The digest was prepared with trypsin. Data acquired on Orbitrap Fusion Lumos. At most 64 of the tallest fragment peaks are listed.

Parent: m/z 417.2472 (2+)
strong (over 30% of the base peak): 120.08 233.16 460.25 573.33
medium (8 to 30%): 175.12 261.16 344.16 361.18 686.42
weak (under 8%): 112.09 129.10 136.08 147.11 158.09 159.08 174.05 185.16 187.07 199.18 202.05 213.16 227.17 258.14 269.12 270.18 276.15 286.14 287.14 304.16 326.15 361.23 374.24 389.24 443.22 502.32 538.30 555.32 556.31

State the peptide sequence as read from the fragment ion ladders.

The 2+ precursor at m/z 417.2472 corresponds to a neutral mass of 832.480 Da.

Start at 19.018 (water plus a proton) and follow the y series from the C-terminus:
y1 175.12: +156.10 = R
y2 304.16: +129.04 = E
y3 361.18: +57.02 = G
y4 460.25: +99.07 = V
y5 573.33: +113.08 = L/I
y6 686.42: +113.09 = L/I
Delta (MH+ - last y): 147.07 = F

We read the b series from the N-terminus, starting from a proton (1.007):
b2 261.16: +260.15 = a gap consistent with F + L/I
b3 374.24: +113.08 = L/I

Assigned peptide FLLVGER, theoretical mass 832.481 Da. These steps cannot tell L from I.

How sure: 0.85
Alternative assignments: FILVGER 0.10
Fragment annotation (best match): 573.33 is y5 | 120.08 is imm F | 233.16 is a2 | 460.25 is y4 | 261.16 is b2 | 361.18 is y3 | 175.12 is y1 | 686.42 is y6 | 344.16 is y3-NH3 | 185.16 is LV-CO internal | 158.09 is y1-NH3 | 443.22 is y4-NH3 | 556.31 is y5-NH3 | 199.18 is LL-CO internal | 187.07 is GE internal | 213.16 is LV internal | 287.14 is y2-NH3 | 227.17 is LL internal | 374.24 is b3 | 304.16 is y2 | 555.32 is y5-H2O | 112.09 is imm R-NH3 | 270.18 is LVG internal | 159.08 is GE-CO internal